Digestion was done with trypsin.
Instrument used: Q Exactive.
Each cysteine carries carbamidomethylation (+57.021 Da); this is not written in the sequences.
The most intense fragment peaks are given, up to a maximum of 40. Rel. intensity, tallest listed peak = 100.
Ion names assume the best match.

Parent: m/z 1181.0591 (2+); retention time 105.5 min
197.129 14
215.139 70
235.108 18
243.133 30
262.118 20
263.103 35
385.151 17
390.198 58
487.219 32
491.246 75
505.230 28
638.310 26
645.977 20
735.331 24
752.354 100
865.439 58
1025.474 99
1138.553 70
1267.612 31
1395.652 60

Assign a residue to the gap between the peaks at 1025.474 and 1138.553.
The residue matching the gap of 113.079 is leucine or isoleucine (L/I), residue mass 113.084.

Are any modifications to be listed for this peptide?
No modifications to list.

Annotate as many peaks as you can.
491.246 y4
638.310 y5
752.354 y6
865.439 y7
1025.474 y8
1138.553 y9
1395.652 y11
243.133 b2
390.198 b3
505.230 b4
735.331 y6-NH3
487.219 b4-H2O
215.139 a2
235.108 internal FD-CO
262.118 internal FN
263.103 internal FD

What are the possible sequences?
EIFDFNSLEQLCINFTNEK
Estimated probability: 0.99

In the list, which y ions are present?
y4, y5, y6, y7, y8, y9 and y11.

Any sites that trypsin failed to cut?
Missed cleavages: none.

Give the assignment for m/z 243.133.
The ion b2 gives the peak at m/z 243.133; it corresponds to the first 2 residues (EI), charge 1+.